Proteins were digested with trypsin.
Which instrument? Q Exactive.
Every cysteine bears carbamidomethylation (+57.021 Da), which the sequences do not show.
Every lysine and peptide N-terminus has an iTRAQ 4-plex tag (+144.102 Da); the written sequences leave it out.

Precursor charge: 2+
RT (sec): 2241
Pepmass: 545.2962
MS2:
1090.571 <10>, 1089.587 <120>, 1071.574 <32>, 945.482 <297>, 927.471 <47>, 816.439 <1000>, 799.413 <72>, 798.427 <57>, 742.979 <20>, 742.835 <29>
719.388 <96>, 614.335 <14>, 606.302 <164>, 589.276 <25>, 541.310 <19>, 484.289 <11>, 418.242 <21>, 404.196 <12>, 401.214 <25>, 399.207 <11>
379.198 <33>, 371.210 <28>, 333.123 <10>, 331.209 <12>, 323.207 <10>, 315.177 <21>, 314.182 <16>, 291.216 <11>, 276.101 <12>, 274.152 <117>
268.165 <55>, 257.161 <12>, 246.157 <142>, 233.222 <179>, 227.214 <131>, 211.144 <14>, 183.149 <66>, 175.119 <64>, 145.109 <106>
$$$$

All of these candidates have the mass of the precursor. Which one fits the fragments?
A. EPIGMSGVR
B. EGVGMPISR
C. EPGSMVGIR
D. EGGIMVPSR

A, peptide EPIGMSGVR.

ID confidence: very high
Assignments:
intact tag 145.109
y1 175.119
PI-CO internal 183.149
PI internal 211.144
a1 246.157
y2-NH3 257.161
PIG internal 268.165
b1 274.152
GMS internal 276.101
y3-NH3 314.182
y3 331.209
GMSG internal 333.123
PIGM internal 399.207
y4-NH3 401.214
y4 418.242
b3 484.289
b4 541.310
y6-NH3 589.276
y6 606.302
y7 719.388
y8-H2O 798.427
y8-NH3 799.413
y8 816.439
p 1089.587